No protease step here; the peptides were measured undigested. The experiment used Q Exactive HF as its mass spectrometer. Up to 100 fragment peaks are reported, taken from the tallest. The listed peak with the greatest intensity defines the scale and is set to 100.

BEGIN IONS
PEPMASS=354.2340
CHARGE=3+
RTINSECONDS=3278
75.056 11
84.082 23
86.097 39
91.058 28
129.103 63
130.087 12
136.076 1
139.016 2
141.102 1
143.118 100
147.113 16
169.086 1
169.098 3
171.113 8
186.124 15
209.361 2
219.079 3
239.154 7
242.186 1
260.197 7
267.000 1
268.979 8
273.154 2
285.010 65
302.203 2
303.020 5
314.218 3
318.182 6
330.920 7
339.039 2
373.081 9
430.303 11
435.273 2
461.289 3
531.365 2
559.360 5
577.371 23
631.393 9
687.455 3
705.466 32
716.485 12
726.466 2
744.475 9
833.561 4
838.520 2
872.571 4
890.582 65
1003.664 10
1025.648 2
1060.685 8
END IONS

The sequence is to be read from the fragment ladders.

The precursor ion (m/z 354.2340, charge 3+) has a neutral mass of 1059.680 Da.

y-ion ladder, read starting at the C-terminus, from H2O plus a proton (19.018):
y1 147.113: +128.095 = K
y2 260.197: +113.084 = L/I
y4 430.303: +170.106 = possibly A + V, or G + L/I
y5 577.371: +147.068 = F
y6 705.466: +128.095 = K
y7 833.561: +128.095 = K
y8 890.582: +57.021 = G
y9 1003.664: +113.082 = L/I
Delta mass, final y ion to intact peptide (MH+): 57.02 = G

Reading from the N-terminal end, the b series starts at a proton (1.007):
b2 171.113: +170.106 = possibly A + V, or G + L/I
b? 631.393: +460.280 = an unresolved gap

The steps fix GLGKKF{170.106}LK, where a mass stands for residues that they leave open. L = Leu or Ile.

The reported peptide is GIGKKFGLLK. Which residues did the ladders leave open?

- GL: calculated 170.106, observed 170.106
Peptide mass: 1059.680 Da (calculated).

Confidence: very high
Matched peaks: 84.082 -> Imm-K-NH3 | 86.097 -> Imm-L/I | 129.103 -> y1-H2O | 130.087 -> y1-NH3 | 143.118 -> a2 | 147.113 -> y1 | 171.113 -> b2 | 186.124 -> int(GK) | 242.186 -> y2-H2O | 260.197 -> y2 | 314.218 -> int(GKK) | 318.182 -> int(FGL) | 430.303 -> y4 | 461.289 -> int(GKKF) | 577.371 -> y5 | 631.393 -> b6 | 705.466 -> y6 | 833.561 -> y7 | 890.582 -> y8 | 1003.664 -> y9 | 1060.685 -> precursor